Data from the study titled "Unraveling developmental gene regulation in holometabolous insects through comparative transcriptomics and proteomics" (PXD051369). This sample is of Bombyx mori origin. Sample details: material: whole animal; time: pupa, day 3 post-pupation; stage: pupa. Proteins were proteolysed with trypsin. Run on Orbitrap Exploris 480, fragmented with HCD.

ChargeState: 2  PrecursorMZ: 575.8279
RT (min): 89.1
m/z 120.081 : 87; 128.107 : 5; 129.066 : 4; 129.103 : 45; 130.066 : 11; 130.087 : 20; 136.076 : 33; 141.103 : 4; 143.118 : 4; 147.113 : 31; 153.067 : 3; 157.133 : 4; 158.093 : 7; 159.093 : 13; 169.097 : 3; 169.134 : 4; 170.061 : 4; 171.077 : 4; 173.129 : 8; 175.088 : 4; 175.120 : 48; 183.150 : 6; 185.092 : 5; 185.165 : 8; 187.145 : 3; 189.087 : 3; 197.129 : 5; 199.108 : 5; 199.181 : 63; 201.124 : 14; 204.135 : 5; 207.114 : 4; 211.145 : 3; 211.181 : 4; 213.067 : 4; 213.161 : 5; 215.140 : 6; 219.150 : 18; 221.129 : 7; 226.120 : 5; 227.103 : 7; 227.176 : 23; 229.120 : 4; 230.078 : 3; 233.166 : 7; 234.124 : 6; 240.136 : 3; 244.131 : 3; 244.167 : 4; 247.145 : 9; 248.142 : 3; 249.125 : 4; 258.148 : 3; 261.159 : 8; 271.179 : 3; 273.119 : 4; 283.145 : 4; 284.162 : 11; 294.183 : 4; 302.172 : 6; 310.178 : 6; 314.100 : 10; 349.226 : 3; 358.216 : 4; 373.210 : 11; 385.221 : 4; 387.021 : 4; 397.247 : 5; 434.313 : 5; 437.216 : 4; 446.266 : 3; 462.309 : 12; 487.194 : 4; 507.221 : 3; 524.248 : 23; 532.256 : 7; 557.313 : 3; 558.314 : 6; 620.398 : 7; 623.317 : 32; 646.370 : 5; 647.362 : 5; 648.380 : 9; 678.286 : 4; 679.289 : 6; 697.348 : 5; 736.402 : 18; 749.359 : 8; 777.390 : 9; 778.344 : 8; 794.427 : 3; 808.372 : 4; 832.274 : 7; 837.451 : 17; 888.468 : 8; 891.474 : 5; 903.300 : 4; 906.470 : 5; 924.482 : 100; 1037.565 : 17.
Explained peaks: 175.12 (y1); 437.22 (y3); 524.25 (y4); 623.32 (y5); 736.40 (y6); 837.45 (y7); 924.48 (y8); 1037.57 (y9); 227.18 (b2); 158.09 (y1-NH3); 273.12 (y2-NH3); 507.22 (y4-NH3); 906.47 (y8-H2O); 397.25 (b4-H2O); 199.18 (a2); 171.08 (internal-ST-H2O); 173.13 (internal-LS-CO); 185.17 (internal-LV-CO); 187.15 (internal-TL-CO); 189.09 (internal-ST); 197.13 (internal-TL-H2O); 201.12 (internal-LS); 213.16 (internal-LV); 215.14 (internal-TL); 284.16 (internal-LST-H2O); 302.17 (internal-LST); 120.08 (F immonium)
Best match: ILSTLVSFDR
Certainty: 99%
Also possible: none
Modified residues: none | Calculated mass: 1149.6394 Da | Precursor mass error: +1.6 ppm | Bonds covered: 8 of 9 | Neutral mass: 1149.641 Da | Specificity: one end was not made by the enzyme | Stretches of unproven order: F8-D9